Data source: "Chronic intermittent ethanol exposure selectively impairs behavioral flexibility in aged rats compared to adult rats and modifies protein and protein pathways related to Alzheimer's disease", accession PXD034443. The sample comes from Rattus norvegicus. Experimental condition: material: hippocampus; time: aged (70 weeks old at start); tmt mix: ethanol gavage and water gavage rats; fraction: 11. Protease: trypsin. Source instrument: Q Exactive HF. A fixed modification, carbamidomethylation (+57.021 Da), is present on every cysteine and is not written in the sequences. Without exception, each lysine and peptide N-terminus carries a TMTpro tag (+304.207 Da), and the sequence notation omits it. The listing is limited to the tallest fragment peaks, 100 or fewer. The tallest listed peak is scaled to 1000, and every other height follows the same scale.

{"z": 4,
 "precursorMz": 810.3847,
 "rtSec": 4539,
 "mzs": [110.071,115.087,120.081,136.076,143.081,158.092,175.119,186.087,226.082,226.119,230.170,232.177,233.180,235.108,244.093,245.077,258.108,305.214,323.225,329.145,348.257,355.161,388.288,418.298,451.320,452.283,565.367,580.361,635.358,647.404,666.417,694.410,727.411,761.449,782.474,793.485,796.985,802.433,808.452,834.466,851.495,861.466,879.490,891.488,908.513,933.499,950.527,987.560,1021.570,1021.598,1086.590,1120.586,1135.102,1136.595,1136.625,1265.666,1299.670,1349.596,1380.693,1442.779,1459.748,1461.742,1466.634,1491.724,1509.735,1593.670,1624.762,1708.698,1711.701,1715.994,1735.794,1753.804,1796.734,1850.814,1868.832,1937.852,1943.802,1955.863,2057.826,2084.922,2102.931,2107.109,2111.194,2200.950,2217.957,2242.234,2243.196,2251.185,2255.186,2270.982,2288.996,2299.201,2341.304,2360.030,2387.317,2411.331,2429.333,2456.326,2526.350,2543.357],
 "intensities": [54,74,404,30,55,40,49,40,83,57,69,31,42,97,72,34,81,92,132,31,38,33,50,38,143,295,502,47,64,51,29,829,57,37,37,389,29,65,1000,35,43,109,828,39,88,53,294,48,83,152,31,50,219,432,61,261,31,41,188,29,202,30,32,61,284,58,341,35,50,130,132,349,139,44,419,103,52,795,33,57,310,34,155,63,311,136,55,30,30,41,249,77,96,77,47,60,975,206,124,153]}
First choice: FLENAAADFSDEDEDEDIDGREK (confidence 99%)
Modified residues: only the fixed ones | Theoretical neutral mass: 3237.5083 Da | Precursor mass error: +0.4 ppm | Backbone bonds with an ion: 21 of 22 | Measured neutral mass: 3237.510 Da | Order not shown by the fragments: G20-R21
Marked peaks: y1 at 451.32 | y2 at 580.36 | y4 at 793.49 | y5 at 908.51 | y6 at 1021.60 | y7 at 1136.63 | y8 at 1265.67 | y9 at 1380.69 | y10 at 1509.74 | y11 at 1624.76 | y12 at 1753.80 | y13 at 1868.83 | y14 at 1955.86 | y17 at 2289.00 | y18 at 2360.03 | b1 at 452.28 | b2 at 565.37 | b3 at 694.41 | b4 at 808.45 | b5 at 879.49 | b6 at 950.53 | b7 at 1021.57 | b8 at 1136.60 | y5-NH3 at 891.49 | y10-H2O at 1491.72 | y12-H2O at 1735.79 | y13-H2O at 1850.81 | y14-H2O at 1937.85 | y16-NH3 at 2200.95 | y17-H2O at 2270.98 | b6-NH3 at 933.50 | a3 at 666.42 | a5 at 851.50 | internal-AA-CO at 115.09 | internal-AA at 143.08 | internal-NA-CO at 158.09 | internal-NA at 186.09 | internal-EN-H2O at 226.08 | internal-FS at 235.11 | internal-EN at 244.09 | internal-DE at 245.08 | internal-AAD at 258.11 | internal-AAAD at 329.15 | F immonium at 120.08 | tag ion at 305.21